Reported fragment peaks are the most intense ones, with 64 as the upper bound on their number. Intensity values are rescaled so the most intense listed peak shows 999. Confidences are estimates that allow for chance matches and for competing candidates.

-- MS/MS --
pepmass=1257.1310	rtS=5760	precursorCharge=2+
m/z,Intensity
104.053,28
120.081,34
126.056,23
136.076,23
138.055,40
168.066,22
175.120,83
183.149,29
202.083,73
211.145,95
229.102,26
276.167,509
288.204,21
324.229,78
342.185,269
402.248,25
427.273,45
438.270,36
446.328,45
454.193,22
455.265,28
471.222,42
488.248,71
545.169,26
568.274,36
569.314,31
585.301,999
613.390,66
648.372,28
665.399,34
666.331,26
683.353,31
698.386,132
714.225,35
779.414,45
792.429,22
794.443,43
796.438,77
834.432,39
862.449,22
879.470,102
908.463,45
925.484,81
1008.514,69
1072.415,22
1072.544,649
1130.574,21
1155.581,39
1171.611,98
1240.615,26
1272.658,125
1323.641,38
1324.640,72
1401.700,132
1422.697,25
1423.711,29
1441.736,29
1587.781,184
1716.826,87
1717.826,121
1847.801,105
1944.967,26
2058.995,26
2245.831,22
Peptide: MPIINNLEWETVPNYLPPDTR as its M+1 isotope [90%]
Modifications: none
Chemical formula: C114H174N28O34S
Explained intensity: 81%
From protein: rRNA methyltransferase 3, mitochondrial (MRM3, Q9HC36)
Protein positions: 263-283
Organism: Homo sapiens
Order taken from the database: M1-P2, P13-Y15, P18-D19
Peaks accounted for: 175.120 is y1 | 276.167 is y2 | 488.248 is y4 | 585.301 is y5 | 698.386 is y6 | 1072.544 is y9 | 1171.611 is y10 | 1272.658 is y11 | 1401.700 is y12 | 1587.781 is y13 | 1716.826 is y14 | 229.102 is b2 | 342.185 is b3 | 455.265 is b4 | 569.314 is b5 | 683.353 is b6 | 796.438 is b7 | 925.484 is b8 | 1240.615 is b10 | 471.222 is y4-NH3 | 568.274 is y5-NH3 | 666.331 is b6-NH3 | 779.414 is b7-NH3 | 908.463 is b8-NH3 | 1323.641 is b11-H2O | 1324.640 is b11-NH3 | 1422.697 is b12-H2O | 1423.711 is b12-NH3 | 427.273 is a4 | 183.149 is internal-PI-CO | 211.145 is internal-PI | 324.229 is internal-PII | 438.270 is internal-PIIN | 665.399 is internal-PIINNL | 104.053 is Imm-M | 136.076 is Imm-Y | 1717.826 is y14 isotope

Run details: organism=Homo sapiens. The sample: material: kidney tissue; method: LC-MS/MS, Q Exactive HF. Protease for the digest: trypsin. Which fragmentation method? HCD.